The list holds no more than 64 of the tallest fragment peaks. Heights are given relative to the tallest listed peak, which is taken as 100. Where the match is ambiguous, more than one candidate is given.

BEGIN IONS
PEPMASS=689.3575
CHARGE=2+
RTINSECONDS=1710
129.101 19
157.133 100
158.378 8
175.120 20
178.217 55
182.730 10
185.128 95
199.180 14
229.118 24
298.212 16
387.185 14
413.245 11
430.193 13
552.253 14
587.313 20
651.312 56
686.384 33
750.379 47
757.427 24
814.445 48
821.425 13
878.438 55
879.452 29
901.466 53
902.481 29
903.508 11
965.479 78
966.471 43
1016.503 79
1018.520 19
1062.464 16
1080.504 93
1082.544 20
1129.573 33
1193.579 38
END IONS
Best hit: ALLDSGAVVM[Oxidation]TER
Confidence: 99%
Modified residues: oxidation on M10; Molecular formula: C57H100N16O21S; Calculated monoisotopic mass: 1376.6970 Da; Intensity explained: 67%; Cleavages seen: 9 of 12; From protein: carbonic anhydrase (A0A075WWF4); Position in protein: 248-260; Stretches of unproven order: A1-L2, M10-E12
Peak annotations:
y1	175.120
y4	552.253
y5	651.312
y6	750.379
y7	821.425
y8	878.438
y9	965.479
y10	1080.504
y11	1193.579
b2	185.128
b3	298.212
b4	413.245
y5-CH4SO	587.313
y6-CH4SO	686.384
y8-CH4SO	814.445
y10-CH4SO	1016.503
a2	157.133
int. LD	229.118

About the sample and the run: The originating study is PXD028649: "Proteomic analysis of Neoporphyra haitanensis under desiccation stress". Sample source (organism): Pyropia haitanensis. Sample details: material: thalli; treatment: hydrated (control). Peptides were produced with trypsin as the protease. Instrument: Orbitrap Fusion Lumos, HCD.